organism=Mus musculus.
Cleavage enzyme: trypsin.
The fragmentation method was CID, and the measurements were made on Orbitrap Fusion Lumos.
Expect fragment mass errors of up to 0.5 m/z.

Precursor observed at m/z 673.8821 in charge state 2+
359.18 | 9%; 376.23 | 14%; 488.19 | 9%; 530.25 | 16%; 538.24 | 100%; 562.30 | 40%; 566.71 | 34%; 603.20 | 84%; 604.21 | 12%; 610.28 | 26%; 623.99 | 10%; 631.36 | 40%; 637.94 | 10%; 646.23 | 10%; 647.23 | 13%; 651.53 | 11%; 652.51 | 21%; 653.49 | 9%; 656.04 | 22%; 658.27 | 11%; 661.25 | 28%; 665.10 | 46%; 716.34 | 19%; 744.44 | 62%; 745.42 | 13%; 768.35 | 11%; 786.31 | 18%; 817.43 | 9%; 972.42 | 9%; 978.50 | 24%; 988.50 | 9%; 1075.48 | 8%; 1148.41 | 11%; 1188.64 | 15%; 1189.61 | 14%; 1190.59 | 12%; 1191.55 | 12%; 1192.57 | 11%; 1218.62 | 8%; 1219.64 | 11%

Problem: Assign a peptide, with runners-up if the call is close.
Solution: (+229.16)-EEDLPSAK(+229.16)
Probability correct: 0.95

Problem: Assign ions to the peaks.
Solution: b1 at 359.18 | y1 at 376.23 | b2 at 488.19 | b3 at 603.20 | b3 isotope at 604.21 | y4 at 631.36 | precursor-H2O++ at 665.10 | b4 at 716.34 | y5 at 744.44 | y5 isotope at 745.42 | y7 at 988.50

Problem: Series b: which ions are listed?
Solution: b1, b2, b3 and b4.